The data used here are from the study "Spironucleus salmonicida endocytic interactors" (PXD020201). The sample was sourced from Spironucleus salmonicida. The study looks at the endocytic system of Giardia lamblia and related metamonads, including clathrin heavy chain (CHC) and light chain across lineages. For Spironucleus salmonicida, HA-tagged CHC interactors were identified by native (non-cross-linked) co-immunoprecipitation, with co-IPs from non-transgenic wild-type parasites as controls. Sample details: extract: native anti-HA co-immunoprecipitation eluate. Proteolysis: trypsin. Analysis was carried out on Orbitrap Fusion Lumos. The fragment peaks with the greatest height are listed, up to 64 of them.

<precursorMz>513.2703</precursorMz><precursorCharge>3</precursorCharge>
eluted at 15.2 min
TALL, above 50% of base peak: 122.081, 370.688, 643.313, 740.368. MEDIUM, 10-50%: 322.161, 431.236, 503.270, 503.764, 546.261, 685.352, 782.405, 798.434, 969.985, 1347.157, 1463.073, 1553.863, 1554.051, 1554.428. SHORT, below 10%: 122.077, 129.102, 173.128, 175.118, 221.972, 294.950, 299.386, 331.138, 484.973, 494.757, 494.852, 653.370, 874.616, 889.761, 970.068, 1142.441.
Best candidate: IQDKEAIPPDQQR, 99%
Mods: none
Matched intensity: 45%
Cleavages seen: 6 of 12
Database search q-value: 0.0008
Precursor neutral mass: 1536.789 Da
Order taken from the database: I1-A6
Peaks accounted for:
- 175.118: y1
- 322.161: y5(2+)
- 370.688: y6(2+)
- 431.236: y3
- 546.261: y4
- 643.313: y5
- 685.352: b6
- 740.368: y6
- 798.434: b7